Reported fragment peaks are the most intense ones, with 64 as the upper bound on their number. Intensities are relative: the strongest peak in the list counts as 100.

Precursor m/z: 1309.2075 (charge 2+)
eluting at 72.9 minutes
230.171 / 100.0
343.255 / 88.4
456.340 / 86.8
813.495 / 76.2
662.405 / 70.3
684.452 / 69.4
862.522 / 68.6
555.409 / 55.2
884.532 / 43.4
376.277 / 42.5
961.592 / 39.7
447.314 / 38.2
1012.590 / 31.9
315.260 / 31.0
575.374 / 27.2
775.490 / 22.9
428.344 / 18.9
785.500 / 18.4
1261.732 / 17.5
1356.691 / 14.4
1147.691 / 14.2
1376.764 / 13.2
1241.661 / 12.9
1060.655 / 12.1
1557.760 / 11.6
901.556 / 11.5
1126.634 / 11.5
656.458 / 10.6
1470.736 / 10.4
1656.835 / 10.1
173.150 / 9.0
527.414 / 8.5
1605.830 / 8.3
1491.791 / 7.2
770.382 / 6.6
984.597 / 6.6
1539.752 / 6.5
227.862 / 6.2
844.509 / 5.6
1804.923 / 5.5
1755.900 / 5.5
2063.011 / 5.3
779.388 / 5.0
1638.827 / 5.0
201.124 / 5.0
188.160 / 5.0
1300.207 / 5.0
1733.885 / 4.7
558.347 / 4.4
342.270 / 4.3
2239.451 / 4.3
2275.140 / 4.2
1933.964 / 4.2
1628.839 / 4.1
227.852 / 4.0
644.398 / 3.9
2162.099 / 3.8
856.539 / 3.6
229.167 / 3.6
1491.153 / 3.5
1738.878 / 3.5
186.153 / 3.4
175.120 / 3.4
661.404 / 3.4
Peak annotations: y(1) +K(+229.16) = 376.277, y(2) +A = 447.314, y(3) +Q = 575.374, y(4) +S = 662.405, y(5) +L = 775.490, y(6) +S = 862.522, y(7) +V = 961.592, y(8) +V = 1060.655, y(9) +S = 1147.691, y(10) +N = 1261.732, y(11) +D = 1376.764, y(12) +D = 1491.791, y(13) +N = 1605.830, y(14) +Q = 1733.885, y(15) +A = 1804.923, y(16) +E = 1933.964, y(17) +E = 2063.011, y(18) +V = 2162.099, b(1) +(+229.16)-L = 343.255, b(2) +I = 456.340, b(3) +V = 555.409, b(4) +E = 684.452, b(5) +E = 813.495, b(6) +A = 884.532, b(7) +Q = 1012.590, b(8) +N = 1126.634, b(9) +D = 1241.661, b(10) +D = 1356.691, b(11) +N = 1470.736, b(12) +S = 1557.760, b(13) +V = 1656.835, b(14) +V = 1755.900, y(3)-NH3 = 558.347, y(4)-H2O = 644.398, y(6)-H2O = 844.509, b(12)-H2O = 1539.752, b(13)-H2O = 1638.827, b(14)-NH3 = 1738.878, a(1) = 315.260, a(2) = 428.344, a(3) = 527.414, a(4) = 656.458, a(5) = 785.500, a(6) = 856.539, a(7) = 984.597, a(13) = 1628.839, precursor-H2O²⁺ = 1300.207, internal-SL = 201.124, whole tag = 230.171
Proposed peptide: (+229.16)-LIVEEAQNDDNSVVSLSQAK(+229.16)
ID confidence: firm
Mods: a TMT 6/10/11-plex tag on the N-terminus and a TMT 6/10/11-plex tag on K20
Theoretical neutral mass: 2616.4012 Da
Precursor error: -0.3 ppm
Share of listed intensity explained: 94%
Backbone bonds with an ion: 19 of 19
Observed mass: 2616.400 Da
Residues whose order the peaks leave open: none

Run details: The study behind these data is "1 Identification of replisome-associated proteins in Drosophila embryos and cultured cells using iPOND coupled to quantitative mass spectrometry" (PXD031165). The material is from Drosophila melanogaster. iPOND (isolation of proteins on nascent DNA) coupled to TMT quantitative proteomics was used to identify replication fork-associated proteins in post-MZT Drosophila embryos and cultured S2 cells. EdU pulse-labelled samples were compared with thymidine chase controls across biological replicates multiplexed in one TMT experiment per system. Sample details: extract: iPOND streptavidin pull-down of EdU-labelled nascent chromatin; multiplexed conditions: EdU pulse and thymidine chase replicates. Proteolytic enzyme: trypsin. The peptide ions were fragmented by HCD.